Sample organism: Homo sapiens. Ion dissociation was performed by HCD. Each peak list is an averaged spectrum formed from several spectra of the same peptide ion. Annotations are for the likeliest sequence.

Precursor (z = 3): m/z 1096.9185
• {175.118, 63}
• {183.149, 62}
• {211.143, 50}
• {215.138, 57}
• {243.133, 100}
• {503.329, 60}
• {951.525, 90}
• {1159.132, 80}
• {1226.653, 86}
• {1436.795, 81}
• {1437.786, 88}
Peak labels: 175.118 = y1 +R | 503.329 = y4 +SLK | 951.525 = y8 | 1226.653 = y10 +FQ | 1436.795 = y12 +PI | 1159.132 = y20++ | 243.133 = b2 +EL | 215.138 = a2 | 183.149 = int. PI-CO | 211.143 = int. PI | 1437.786 = y12 isotope
Peptide candidates:
1) ELLQQM(ox)NVGTRPINLEPIFQGYIDSLKR: 90%
Molecular formula: C146H238N40O44S
Source protein: Keratin, type II cytoskeletal 2 epidermal (KRT2, P35908)
Position in protein: 211-238
Protein's organism: Homo sapiens
Order not fixed by the main ion series: E1-L2, L3-V8, G9-E16, P17-I18, F19-Q20, G21-D24, S25-K27